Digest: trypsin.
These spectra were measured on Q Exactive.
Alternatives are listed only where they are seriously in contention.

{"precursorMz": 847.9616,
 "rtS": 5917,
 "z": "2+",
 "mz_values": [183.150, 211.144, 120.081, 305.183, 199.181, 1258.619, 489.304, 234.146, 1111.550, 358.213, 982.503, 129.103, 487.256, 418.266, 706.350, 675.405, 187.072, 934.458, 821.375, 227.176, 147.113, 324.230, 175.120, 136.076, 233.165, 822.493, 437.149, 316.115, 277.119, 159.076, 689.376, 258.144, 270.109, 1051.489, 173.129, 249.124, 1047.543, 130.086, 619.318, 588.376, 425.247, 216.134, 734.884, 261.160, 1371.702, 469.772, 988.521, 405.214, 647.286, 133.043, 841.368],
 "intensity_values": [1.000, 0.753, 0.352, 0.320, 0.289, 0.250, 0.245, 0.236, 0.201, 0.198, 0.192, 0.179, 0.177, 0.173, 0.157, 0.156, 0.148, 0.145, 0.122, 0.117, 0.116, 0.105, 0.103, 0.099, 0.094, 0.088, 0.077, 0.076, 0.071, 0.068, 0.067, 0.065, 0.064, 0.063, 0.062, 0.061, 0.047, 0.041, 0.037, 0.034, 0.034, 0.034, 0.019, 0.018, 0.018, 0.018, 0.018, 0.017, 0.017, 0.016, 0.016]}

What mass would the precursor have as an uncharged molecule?
Computed: 1693.909 Da. Method: (m/z − 1.00728) × 2.

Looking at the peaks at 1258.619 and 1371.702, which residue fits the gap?
The separation is 113.083, consistent with leucine or isoleucine (L/I) at residue mass 113.084.

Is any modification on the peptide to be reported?
Yes. To be listed: carbamidomethylation on C7.

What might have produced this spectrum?
LLPLFEC(cam)FSVAIASK (prob. 99%)

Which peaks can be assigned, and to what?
{"y1+": 147.113, "y2+": 234.146, "y3+": 305.183, "y4+": 418.266, "y5+": 489.304, "y6+": 588.376, "y7+": 675.405, "y9+": 982.503, "y10+": 1111.550, "y11+": 1258.619, "y12+": 1371.702, "y13++": 734.884, "b2+": 227.176, "b3+": 324.230, "y1-H2O+": 129.103, "y1-NH3+": 130.086, "y2-H2O+": 216.134, "a2+": 199.181, "int AS": 159.076, "int LP-CO": 183.150, "int LP": 211.144, "int LF-CO": 233.165, "int FE-CO": 249.124, "int SVA": 258.144, "int LF": 261.160, "int FE": 277.119, "int PLF": 358.213, "int FSVA": 405.214, "int FEC(cam)": 437.149, "int PLFE": 487.256, "int PLFEC(cam)": 647.286, "imm. F": 120.081, "imm. C(cam)": 133.043}

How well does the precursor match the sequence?
Taking 847.9629 as the calculated m/z, the error equals -1.6 ppm.

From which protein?
DnaJ homolog subfamily C GRV2 (GRV2, F4IVL6), residues 2033 to 2047 (shared; other genes: 4).

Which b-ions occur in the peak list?
b2 and b3.

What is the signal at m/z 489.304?
At m/z 489.304 the ion is y5+, which denotes the last 5 residues (AIASK), charge 1+.